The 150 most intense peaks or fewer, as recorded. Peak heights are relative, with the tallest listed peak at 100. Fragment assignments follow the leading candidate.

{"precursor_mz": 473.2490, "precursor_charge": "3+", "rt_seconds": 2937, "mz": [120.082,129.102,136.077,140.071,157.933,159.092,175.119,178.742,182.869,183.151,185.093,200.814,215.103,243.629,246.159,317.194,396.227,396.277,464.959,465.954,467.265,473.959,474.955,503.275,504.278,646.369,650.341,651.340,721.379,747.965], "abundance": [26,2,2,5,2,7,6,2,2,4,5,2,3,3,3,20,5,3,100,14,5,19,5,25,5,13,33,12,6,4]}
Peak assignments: 120.082 immonium F; 159.092 immonium W; 175.119 y1; 243.629 y4-NH3(2+); 246.159 y2; 317.194 y3; 396.227 internal PLAN; 467.265 internal PLANA; 503.275 y4; 504.278 y4 iso1; 650.341 y5; 651.340 y5 iso1; 721.379 y6
Peptide candidates:
1. ETPLANAAFWAAR | 99%
Theoretical neutral mass: 1416.7150 Da | Matched intensity: 45% | Bonds covered: 6 of 12 | Protein: Ankyrin repeat domain-containing protein 29 (ANKRD29, Q8N6D5) | Taxon: Homo sapiens

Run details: Sample origin: Homo sapiens. Digested with trypsin. Fragmentation mode: HCD.